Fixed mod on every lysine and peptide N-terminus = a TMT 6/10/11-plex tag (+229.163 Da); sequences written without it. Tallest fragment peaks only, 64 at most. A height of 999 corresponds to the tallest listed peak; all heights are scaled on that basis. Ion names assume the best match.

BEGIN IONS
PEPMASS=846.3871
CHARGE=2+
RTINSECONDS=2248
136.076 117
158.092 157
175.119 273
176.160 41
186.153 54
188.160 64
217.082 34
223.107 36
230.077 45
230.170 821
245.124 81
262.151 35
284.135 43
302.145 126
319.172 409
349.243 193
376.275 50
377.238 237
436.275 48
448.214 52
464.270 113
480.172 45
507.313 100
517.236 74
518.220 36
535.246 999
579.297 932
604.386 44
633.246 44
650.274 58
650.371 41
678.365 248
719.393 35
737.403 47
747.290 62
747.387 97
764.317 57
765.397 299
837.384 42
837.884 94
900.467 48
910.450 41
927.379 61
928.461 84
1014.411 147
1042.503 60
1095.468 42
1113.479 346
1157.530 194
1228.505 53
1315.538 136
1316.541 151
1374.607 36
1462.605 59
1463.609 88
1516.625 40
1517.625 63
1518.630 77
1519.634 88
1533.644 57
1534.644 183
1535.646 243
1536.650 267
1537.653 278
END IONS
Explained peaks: 136.076 imm Y; 158.092 y1-NH3+; 175.119 y1+; 217.082 SE internal; 230.077 ND internal; 230.170 tag ion; 245.124 y2-NH3+; 262.151 y2+; 302.145 y3-NH3+; 319.172 y3+; 349.243 a1+; 377.238 b1+; 436.275 a2+; 448.214 y4+; 464.270 b2+; 480.172 SYND internal; 517.236 y5-H2O+; 518.220 y5-NH3+; 535.246 y5+; 579.297 b3+; 633.246 y6-NH3+; 650.274 y6+; 650.371 a4+; 678.365 b4+; 737.403 a5+; 747.290 y7-NH3+; 747.387 b5-H2O+; 764.317 y7+; 765.397 b5+; 837.384 precursor-H2O++; 900.467 a6+; 910.450 b6-H2O+; 927.379 y8+; 928.461 b6+; 1014.411 y9+; 1042.503 b7+; 1095.468 y10-H2O+; 1113.479 y10+; 1157.530 b8+; 1228.505 y11+; 1315.538 y12+; 1316.541 y12+ isotope
Possible sequences:
- FSDVSYNDSEGSR (99%)
Modified residues: only the fixed ones
Chemical formula: C68[13C]4H107N18[15N]O28
Monoisotopic mass: 1690.7637 Da
Intensity explained: 78%
Backbone bonds with an ion: 12 of 12
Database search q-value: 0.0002
Stretches of unproven order: none

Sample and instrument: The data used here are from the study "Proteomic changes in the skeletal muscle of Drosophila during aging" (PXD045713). The sample originates from Drosophila melanogaster. Sample details: run type: fraction series; strain: w1118; material: thorax (skeletal muscle), male; mixed conditions: age 1 week and 8 weeks; fraction: 9. The proteins were cleaved with trypsin. Acquisition details: instrument Orbitrap Fusion, fragmentation HCD.